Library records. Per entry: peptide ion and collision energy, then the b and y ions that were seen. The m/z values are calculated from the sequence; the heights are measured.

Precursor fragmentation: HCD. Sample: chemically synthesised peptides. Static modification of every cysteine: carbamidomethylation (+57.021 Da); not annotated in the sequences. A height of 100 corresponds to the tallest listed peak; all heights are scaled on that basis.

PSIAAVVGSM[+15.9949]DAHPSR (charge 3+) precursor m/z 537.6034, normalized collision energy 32
175.119,10 y1
185.092,68 b2
248.635,5 y4^2
262.151,4 y2
284.154,6 y5^2
298.176,32 b3
341.667,2 y6^2
359.204,100 y3
369.213,24 b4
415.185,7 y7^2
440.250,20 b5
458.701,14 y8^2
487.211,47 y9^2
496.263,27 y4
536.746,67 y10^2
539.319,15 b6
567.300,21 y5
586.280,26 y11^2
621.798,26 y12^2
638.387,2 b7
657.317,29 y13^2
682.327,16 y6
713.859,9 y14^2
757.375,10 y15^2
829.362,6 y7
916.394,8 y8
973.416,45 y9
1072.484,23 y10
1171.552,4 y11
1242.590,2 y12
1313.627,1 y13

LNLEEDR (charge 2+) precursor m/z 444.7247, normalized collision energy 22
175.119,4 y1
228.134,64 b2
290.146,7 y2
331.161,7 y5^2
341.218,9 b3
388.183,5 y6^2
419.188,37 y3
470.261,2 b4
548.231,46 y4
661.315,100 y5
775.358,36 y6

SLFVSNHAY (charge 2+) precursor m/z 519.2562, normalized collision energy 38
182.081,41 y1
201.123,100 b2
253.118,6 y2
348.192,16 b3
390.177,54 y3
504.220,9 y4
591.252,48 y5
690.321,32 y6
837.389,29 y7

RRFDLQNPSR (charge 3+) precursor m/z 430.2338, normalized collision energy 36
157.108,10 b2^2
175.119,32 y1
180.106,6 y3^2
262.151,6 y2
288.156,100 b4^2
313.210,3 b2
344.698,5 b5^2
359.204,41 y3
408.727,16 b6^2
465.749,38 b7^2
473.247,22 y4
514.275,5 b8^2
557.791,3 b9^2
566.797,4 y9^2
575.305,4 b4
601.305,13 y5
688.389,7 b5
714.389,31 y6
816.448,4 b6
976.485,4 y8

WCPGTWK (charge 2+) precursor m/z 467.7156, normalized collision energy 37
147.113,25 y1
294.661,5 y5^2
333.192,58 y2
347.117,15 b2
434.240,20 y3
491.261,30 y4
588.314,100 y5
602.239,2 b5
748.345,15 y6

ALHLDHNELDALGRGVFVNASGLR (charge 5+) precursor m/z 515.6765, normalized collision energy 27
173.116,1 y3^2
175.119,13 y1
185.128,3 b2
216.632,8 y4^2
252.150,2 y5^2
288.203,8 y2
309.172,3 y6^2
322.187,6 b3
344.182,2 b6^2
345.224,100 y3
401.204,5 b7^2
432.257,97 y4
465.725,27 b8^2
503.294,47 y5
522.267,16 b9^2
538.278,11 b15^3
550.298,3 b5
571.301,64 b16^3
579.781,22 b10^2
615.299,23 b11^2
617.337,31 y6
620.323,48 b17^3
653.346,3 b18^3
671.841,6 b12^2
687.357,2 b6
691.361,7 b19^3
715.040,1 b20^3
778.402,1 b14^2
806.913,12 b15^2
856.447,68 b16^2
929.982,59 b17^2
979.516,17 b18^2
1036.537,4 b19^2

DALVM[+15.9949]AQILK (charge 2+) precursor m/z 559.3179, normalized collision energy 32
147.113,25 y1
187.071,83 b2
260.197,23 y2
300.155,81 b3
373.281,17 y3
399.224,10 b4
409.744,23 y7^2
466.286,9 y8^2
501.340,10 y4
546.259,3 b5
572.377,42 y5
719.412,100 y6
745.355,2 b7
818.480,68 y7
858.439,2 b8
931.565,13 y8

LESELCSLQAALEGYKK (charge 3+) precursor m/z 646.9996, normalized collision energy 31
147.113,12 y1
243.134,100 b2
275.208,19 y2
330.166,36 b3
369.213,4 y6^2
404.732,3 y7^2
438.271,7 y3
440.250,3 y8^2
459.209,13 b4
495.293,44 y4
504.280,3 y9^2
560.822,4 y10^2
572.293,5 b5
604.338,11 y11^2
624.335,30 y5
684.353,46 y12^2
737.419,35 y6
740.895,42 y13^2
805.416,10 y14^2
808.456,45 y7
819.355,8 b7
848.932,72 y15^2
879.493,70 y8
913.454,15 y16^2
932.439,2 b8
1007.552,44 y9
1060.498,2 b9
1120.636,18 y10
1202.572,1 b11
1207.668,34 y11
1367.699,20 y12
1480.783,4 y13

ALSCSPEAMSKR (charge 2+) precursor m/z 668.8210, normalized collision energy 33
175.119,11 y1
185.128,28 b2
272.160,10 b3
303.214,2 y2
390.246,9 y3
409.713,18 y7^2
453.229,10 y8^2
519.223,3 b5
521.286,7 y4
533.244,12 y9^2
576.760,30 y10^2
592.324,17 y5
633.302,10 y11^2
721.366,9 y6
818.419,100 y7
905.451,54 y8
1065.482,24 y9
1152.514,53 y10

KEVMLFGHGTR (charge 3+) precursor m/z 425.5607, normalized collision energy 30
175.119,15 y1
235.627,55 y4^2
258.145,8 b2
264.138,26 y5^2
276.167,5 y2
333.188,68 y3
337.672,34 y6^2
357.213,8 b3
394.214,29 y7^2
459.734,38 y8^2
470.247,36 y4
488.254,13 b4
500.258,3 b9^2
509.269,32 y9^2
527.268,100 y5
573.790,23 y10^2
601.338,24 b5
674.337,85 y6
748.406,2 b6
787.421,49 y7
805.428,7 b7
918.461,27 y8